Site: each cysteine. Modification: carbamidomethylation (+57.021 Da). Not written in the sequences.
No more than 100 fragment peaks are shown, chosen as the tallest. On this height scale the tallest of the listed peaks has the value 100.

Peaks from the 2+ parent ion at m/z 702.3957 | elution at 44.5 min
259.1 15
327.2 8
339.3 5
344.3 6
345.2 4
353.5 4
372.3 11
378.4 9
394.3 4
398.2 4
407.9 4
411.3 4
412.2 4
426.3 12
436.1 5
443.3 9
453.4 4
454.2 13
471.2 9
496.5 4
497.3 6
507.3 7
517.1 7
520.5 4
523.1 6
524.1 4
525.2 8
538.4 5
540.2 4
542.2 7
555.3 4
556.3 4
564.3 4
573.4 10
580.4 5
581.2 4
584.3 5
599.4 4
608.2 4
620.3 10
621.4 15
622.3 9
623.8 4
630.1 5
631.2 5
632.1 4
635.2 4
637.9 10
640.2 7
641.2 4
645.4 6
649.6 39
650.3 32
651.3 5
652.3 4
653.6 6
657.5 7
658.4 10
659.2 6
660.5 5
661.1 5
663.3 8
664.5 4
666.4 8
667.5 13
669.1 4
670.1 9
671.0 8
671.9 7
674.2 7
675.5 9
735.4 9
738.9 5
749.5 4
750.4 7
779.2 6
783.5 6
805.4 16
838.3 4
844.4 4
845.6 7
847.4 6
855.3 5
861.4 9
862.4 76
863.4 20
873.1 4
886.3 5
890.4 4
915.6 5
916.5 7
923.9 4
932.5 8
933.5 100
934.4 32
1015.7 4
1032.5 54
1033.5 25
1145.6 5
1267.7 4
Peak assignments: 378.4: y3 +SK[Label:13C(6)15N(2)]K[Label:13C(6)15N(2)]; 507.3: y4 +E; 621.4: y5 +N; 805.4: y7 +IA; 862.4: y8 +G; 933.5: y9 +A; 1032.5: y10 +V; 1145.6: y11 +I; 573.4: y11++; 259.1: b3 +SGN; 372.3: b4 +I; 471.2: b5 +V; 542.2: b6 +A; 599.4: b7 +G; 783.5: b9 +IA; 916.5: y9-NH3; 454.2: b5-NH3; 525.2: b6-NH3; 443.3: a5; 863.4: y8 iso1; 934.4: y9 iso1; 1033.5: y10 iso1
Candidate peptides:
#1 SGNIVAGIANESK[Label:13C(6)15N(2)]K[Label:13C(6)15N(2)] 0.99
Modifications: a heavy SILAC label on K13 and a heavy SILAC label on K14 | Calculated monoisotopic mass: 1402.7751 Da | Explained intensity: 48% | Protein: GMP synthase [glutamine-hydrolyzing] (GMPS, P49915) | Position in protein: 170-183 | Neutral mass: 1402.777 Da

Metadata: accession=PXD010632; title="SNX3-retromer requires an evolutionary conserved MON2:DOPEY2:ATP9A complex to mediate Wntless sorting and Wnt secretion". Origin (species): Homo sapiens. Sample conditions: strain: RPE-1; material: cell lysate; extract: GFP nanotrap immunoprecipitation; silac channels: GFP (light), GFP-SNX3 (medium), GFP-SNX12 (heavy). The proteins had been digested by trypsin. The mass spectrometer used was LTQ Orbitrap Velos, with CID as the fragmentation method. Expect fragment mass errors of up to 0.5 m/z.